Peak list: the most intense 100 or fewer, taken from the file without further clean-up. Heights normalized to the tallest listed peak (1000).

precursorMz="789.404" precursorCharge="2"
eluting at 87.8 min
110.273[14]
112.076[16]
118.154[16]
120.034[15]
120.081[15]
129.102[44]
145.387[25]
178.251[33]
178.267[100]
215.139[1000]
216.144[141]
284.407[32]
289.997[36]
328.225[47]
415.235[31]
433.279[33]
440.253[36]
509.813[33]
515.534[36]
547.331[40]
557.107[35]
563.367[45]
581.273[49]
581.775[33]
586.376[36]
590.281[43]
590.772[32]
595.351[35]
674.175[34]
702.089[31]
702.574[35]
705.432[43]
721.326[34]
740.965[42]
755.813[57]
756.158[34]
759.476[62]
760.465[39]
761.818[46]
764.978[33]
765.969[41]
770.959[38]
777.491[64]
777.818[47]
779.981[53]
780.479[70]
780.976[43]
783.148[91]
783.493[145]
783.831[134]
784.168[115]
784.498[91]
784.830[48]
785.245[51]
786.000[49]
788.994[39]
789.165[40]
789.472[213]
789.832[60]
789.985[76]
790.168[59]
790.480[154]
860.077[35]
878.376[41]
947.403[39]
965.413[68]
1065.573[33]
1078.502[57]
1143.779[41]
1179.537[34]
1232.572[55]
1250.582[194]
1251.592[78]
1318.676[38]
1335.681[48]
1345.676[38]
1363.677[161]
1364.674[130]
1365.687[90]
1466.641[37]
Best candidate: KMNDAFGGGSLTALPV, probability 0.90
Mods: none; Chemical formula: C69H112N18O22S; Calculated monoisotopic mass: 1576.7919 Da; Intensity explained: 44%; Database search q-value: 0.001; Protein: ATP synthase F(1) complex subunit alpha, mitochondrial (ATP5F1A, P25705); Protein positions: 354-369; Organism: Homo sapiens; Measured neutral mass: 1576.793 Da
Fragment annotation:
y2 215.14
y3 328.23
y14 1318.68
b9 878.38
b10 965.41
b11 1078.50
b12 1179.54
b12++ 590.28
b13 1250.58
b14 1363.68
b10-H2O 947.40
b12-H2O++ 581.27
b13-H2O 1232.57
b14-H2O 1345.68
a14 1335.68
Imm-F 120.08
y2 iso1 216.14
b12-H2O++ iso1 581.78
b13 iso1 1251.59
b14 iso1 1364.67
b14 iso2 1365.69

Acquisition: Derived from Homo sapiens. Experimental condition: clinical group: acute myeloid leukemia; extract: HLA-bound peptides (immunoprecipitation). Digestion protocol: none (no protease). Fragmentation = HCD.